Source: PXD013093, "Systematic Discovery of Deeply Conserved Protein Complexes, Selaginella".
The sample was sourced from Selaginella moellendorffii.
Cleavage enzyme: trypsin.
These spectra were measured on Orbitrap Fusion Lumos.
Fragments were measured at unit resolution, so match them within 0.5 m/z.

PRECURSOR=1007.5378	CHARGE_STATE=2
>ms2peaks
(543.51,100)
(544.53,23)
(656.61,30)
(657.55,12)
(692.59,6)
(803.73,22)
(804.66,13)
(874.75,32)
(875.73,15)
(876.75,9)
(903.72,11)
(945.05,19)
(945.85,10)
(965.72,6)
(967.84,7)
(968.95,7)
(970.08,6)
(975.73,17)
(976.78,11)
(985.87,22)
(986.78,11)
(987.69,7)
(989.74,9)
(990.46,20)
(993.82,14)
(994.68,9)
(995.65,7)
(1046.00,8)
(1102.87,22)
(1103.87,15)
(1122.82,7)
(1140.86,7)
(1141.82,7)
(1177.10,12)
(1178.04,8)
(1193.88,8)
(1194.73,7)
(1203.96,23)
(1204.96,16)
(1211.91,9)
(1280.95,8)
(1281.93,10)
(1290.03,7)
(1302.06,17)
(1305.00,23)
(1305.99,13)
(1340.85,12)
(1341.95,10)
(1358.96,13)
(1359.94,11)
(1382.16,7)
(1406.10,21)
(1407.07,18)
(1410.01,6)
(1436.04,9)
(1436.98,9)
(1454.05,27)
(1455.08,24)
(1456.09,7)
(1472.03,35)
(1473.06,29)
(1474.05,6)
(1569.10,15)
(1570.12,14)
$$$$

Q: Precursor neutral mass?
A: The neutral mass is 2013.061 Da, from (m/z − 1.00728) × 2.

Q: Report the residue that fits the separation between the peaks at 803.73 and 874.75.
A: They sit 71.02 apart, and that matches alanine (A) (residue mass 71.04).

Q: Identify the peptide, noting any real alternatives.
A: FAGGLYTTTVEAFIPLTGR
Confidence: high
Other possibilities: none in contention

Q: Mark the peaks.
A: 543.51 = y_5, 1472.03 = b_14, 874.75 = y_8, 656.61 = y_6, 1473.06 = b_14 iso1, 1454.05 = b_14-H2O, 1455.08 = b_14-H2O iso1, 1305.00 = y_12, 1203.96 = y_11, 544.53 = y_5 iso1, 803.73 = y_7, 1102.87 = y_10, 1406.10 = y_13, 1407.07 = y_13 iso1, 1204.96 = y_11 iso1, 1103.87 = y_10 iso1, 1569.10 = y_14, 875.73 = y_8 iso1, 1570.12 = y_14 iso1, 993.82 = b_10-H2O, 1305.99 = y_12 iso1, 1358.96 = b_13, 804.66 = y_7 iso1, 1340.85 = b_13-H2O, 657.55 = y_6 iso1, 1359.94 = b_13 iso1, 1341.95 = b_13-H2O iso1, 1211.91 = b_12, 994.68 = b_10-H2O iso1, 1193.88 = b_12-H2O, 1122.82 = b_11-H2O, 1194.73 = b_12-H2O iso1, 1140.86 = b_11, 692.59 = b_7-H2O

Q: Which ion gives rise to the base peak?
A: m/z 543.51 = y_5; the last 5 residues (PLTGR), charge 1+.